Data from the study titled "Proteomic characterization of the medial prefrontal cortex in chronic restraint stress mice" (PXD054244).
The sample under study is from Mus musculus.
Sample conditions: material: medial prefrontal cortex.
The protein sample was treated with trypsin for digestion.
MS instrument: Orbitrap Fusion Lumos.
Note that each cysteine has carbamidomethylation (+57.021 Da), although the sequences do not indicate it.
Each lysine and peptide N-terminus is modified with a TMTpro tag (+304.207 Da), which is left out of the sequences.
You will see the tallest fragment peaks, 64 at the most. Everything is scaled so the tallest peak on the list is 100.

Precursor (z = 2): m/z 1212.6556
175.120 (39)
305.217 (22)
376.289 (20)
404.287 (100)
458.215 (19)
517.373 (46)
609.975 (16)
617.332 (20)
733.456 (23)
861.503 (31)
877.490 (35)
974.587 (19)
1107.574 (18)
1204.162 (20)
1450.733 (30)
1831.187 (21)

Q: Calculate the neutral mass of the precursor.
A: It is 2423.297 Da, since (m/z − 1.00728) × 2 gives that value.

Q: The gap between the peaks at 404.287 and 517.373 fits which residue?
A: It works out to 113.086, which fits leucine or isoleucine (L/I) (residue mass 113.084).

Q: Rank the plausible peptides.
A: VLSEQLSQQTELFAEIER
Conf.: 0.99
Alternative assignments: none in contention

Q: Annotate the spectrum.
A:
b1	404.287
b2	517.373
y1	175.120
y7	877.490
b5	861.503
y12	1450.733
b4	733.456
intact tag	305.217
precursor-NH3++	1204.162
a1	376.289
y5	617.332
b6	974.587
y9	1107.574

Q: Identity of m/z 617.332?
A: The annotation at m/z 617.332 is y5, which stands for the last 5 residues (AEIER), charge 1+.

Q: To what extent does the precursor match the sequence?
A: Expected m/z 1212.6507; deviation +4.0 ppm.

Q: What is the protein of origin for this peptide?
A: Microtubule-actin cross-linking factor 1, isoforms 1/2/3/4 (Macf1, Q9QXZ0), residues 1311 to 1328.

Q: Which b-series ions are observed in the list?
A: b1, b2, b4, b5 and b6.